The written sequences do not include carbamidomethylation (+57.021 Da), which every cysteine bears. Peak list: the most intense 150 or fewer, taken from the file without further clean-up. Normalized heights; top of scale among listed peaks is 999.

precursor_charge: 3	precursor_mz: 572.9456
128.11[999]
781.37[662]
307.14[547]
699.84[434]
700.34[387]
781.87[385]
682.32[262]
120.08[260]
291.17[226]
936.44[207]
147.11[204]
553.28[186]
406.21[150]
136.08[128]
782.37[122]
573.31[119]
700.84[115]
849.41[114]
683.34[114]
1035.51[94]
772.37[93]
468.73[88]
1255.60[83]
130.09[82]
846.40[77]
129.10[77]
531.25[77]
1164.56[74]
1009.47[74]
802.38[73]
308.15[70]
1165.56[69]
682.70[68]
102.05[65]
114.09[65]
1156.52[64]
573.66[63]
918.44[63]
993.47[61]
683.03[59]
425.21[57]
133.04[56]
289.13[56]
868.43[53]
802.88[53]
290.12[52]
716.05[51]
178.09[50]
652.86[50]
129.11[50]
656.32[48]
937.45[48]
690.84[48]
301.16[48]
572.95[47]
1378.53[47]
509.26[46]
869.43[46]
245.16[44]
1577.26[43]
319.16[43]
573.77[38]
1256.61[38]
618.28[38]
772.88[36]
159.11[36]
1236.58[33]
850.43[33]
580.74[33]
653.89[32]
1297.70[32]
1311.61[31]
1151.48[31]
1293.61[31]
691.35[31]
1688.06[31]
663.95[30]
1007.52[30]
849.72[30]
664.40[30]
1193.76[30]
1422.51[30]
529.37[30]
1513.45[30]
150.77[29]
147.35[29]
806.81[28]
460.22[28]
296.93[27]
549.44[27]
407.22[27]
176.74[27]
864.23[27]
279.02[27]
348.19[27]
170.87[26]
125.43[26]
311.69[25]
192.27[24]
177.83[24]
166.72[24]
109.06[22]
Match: [+42.0106]-LYSRTGESVEFVCK 99%
Modified residues: acetylation on the N-terminus | Chemical formula: C75H117N19O25S | Theoretical neutral mass: 1715.8189 Da | Error: -2.3 ppm | Matched intensity: 73% | Observed mass: 1715.815 Da | Order not shown by the fragments: S3-E7
Identified fragments: Imm-E = 102.05, Imm-F = 120.08, a1 = 128.11, y1-H2O = 129.10, a1 iso1 = 129.11, y1-NH3 = 130.09, Imm-C(cam) = 133.04, Imm-Y = 136.08, y1 = 147.11, y2-H2O = 289.13, y2-NH3 = 290.12, a2 = 291.17, b2-H2O = 301.16, y2 = 307.14, y2 iso1 = 308.15, b2 = 319.16, y3 = 406.21, y3 iso1 = 407.22, b7^2 = 425.21, b8^2 = 468.73, b9-H2O^2 = 509.26, y4 = 553.28, parent^3 = 572.95, b11^2 = 656.32, y5 = 682.32, y12-H2O^2 = 690.84, y12^2 = 699.84, y12^2 iso1 = 700.34, y12^2 iso2 = 700.84, y13-H2O^2 = 772.37, y13^2 = 781.37, y13^2 iso1 = 781.87, y13^2 iso2 = 782.37, b7 = 849.41, y7-H2O = 850.43, y7 = 868.43, b8-H2O = 918.44, b8 = 936.44, a9 = 1007.52, b9 = 1035.51, b10 = 1164.56, b10 iso1 = 1165.56, b11-H2O = 1293.61, b11 = 1311.61

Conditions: Origin (species): Homo sapiens. Protease used: trypsin. Fragmentation by HCD.